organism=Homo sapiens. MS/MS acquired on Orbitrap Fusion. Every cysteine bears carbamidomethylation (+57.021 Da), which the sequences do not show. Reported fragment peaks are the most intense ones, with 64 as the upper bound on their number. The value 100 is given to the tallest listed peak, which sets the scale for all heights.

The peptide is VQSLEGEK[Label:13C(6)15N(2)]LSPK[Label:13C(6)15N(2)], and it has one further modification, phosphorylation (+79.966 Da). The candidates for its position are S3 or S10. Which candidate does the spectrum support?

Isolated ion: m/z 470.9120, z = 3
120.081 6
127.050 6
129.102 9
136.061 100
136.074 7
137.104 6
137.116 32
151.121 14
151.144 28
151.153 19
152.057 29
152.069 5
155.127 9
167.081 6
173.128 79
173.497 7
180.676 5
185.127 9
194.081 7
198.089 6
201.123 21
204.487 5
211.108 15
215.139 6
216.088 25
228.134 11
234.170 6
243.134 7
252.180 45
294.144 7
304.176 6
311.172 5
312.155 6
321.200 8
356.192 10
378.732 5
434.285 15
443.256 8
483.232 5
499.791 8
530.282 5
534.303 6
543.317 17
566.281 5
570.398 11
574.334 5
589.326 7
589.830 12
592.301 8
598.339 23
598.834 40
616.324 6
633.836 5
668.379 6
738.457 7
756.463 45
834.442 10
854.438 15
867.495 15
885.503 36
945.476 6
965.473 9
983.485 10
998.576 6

VQSLEGEK[Label:13C(6)15N(2)]LS[Phospho]PK[Label:13C(6)15N(2)], modified at S10. y5 at 668.379, y7 at 854.438 and y8 at 983.485 will fit S10 but will not fit S3.

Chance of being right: 99%
Assigned peaks:
y1-H2O	137.116
y1	155.127
b2-NH3	211.108
b2	228.134
y2-H2O	234.170
y2	252.180
y3-H3PO4	321.200
y7-H3PO4++	378.732
y4-H3PO4	434.285
y8-H3PO4++	443.256
y10-H3PO4++	543.317
y5-H3PO4	570.398
y10++	592.301
y5	668.379
y7-H3PO4	756.463
y7	854.438
y8-H3PO4	885.503
y8-H2O	965.473
y8	983.485